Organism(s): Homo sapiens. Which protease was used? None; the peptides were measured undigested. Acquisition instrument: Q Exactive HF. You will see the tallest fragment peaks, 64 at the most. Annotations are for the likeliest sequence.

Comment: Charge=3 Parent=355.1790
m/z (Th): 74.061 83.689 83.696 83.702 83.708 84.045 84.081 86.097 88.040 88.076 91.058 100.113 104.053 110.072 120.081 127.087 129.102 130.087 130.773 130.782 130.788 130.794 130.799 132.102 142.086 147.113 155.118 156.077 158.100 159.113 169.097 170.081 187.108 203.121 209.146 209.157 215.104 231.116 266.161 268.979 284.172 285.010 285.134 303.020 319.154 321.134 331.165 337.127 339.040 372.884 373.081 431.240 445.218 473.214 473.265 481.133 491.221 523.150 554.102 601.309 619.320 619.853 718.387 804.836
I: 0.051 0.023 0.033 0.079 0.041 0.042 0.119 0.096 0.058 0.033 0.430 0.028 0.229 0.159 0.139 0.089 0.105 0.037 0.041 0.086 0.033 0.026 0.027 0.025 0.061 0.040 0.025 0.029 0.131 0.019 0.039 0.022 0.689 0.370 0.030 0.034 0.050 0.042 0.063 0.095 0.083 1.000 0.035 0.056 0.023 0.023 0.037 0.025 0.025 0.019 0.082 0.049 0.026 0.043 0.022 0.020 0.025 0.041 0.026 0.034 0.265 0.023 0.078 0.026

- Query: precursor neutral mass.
  1062.515 Da; that is (m/z − 1.00728) times 3.

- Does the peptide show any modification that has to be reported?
  No modification to report.

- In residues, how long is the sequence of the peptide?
  9 residues in total.

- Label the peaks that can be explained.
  {"y1": 147.113, "y1²⁺": 74.061, "y2": 284.172, "y3": 431.240, "y5": 619.320, "y6": 718.387, "b2": 215.104, "b4": 445.218, "y1-H2O": 129.102, "y1-NH3": 130.087, "y2-H2O": 266.161, "y5-H2O": 601.309, "a1": 88.040, "a2": 187.108, "int(STFH)": 473.214, "K-NH3 immonium": 84.081, "M immonium": 104.053, "H immonium": 110.072, "F immonium": 120.081}

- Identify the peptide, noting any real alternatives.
  1. DVMVSTFHK [99%]

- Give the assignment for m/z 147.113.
  m/z 147.113 corresponds to y1, i.e. the last residue (K), charge 1+.

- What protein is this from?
  Protein S100-A4 (S100A4, P26447), residues 10 to 18.